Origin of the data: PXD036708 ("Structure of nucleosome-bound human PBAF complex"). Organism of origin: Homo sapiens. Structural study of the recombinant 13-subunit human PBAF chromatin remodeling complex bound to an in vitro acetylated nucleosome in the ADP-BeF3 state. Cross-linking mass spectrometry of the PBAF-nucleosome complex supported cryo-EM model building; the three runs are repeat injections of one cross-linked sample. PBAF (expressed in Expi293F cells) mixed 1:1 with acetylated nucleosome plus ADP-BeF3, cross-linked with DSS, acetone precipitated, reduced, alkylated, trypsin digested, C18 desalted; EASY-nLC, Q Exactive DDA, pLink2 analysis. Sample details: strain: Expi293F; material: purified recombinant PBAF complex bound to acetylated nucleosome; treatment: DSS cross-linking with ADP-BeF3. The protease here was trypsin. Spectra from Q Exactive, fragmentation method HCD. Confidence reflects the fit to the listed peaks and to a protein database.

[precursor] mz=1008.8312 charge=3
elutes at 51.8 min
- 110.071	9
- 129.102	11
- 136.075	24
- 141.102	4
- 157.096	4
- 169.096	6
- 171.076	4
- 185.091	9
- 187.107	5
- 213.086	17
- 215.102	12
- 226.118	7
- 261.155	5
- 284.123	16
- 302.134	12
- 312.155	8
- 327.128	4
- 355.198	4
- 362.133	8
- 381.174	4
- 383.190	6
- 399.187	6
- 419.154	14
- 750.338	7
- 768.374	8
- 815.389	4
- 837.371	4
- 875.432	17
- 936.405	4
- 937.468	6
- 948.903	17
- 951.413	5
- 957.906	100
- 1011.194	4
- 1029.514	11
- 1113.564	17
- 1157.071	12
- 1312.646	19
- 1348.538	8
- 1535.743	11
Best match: VDSVPDVSPAPSPAGIPHGSQTIGNH[+57.0215]FQR, speculative, 35%
Precursor neutral mass: 3023.472 Da
Matched peaks: 815.389 = y6, 1029.514 = y8, 1535.743 = y13, 768.374 = y13^2+, 937.468 = y17^2+, 1113.564 = y21^2+, 1157.071 = y22^2+, 1312.646 = y25^2+, 215.102 = b2, 302.134 = b3, 284.123 = b3-H2O, 383.190 = b4-H2O, 187.107 = a2, 226.118 = int. PAG, 312.155 = int. VPD, 355.198 = int. VSPA, 399.187 = int. DSVP, 110.071 = immonium H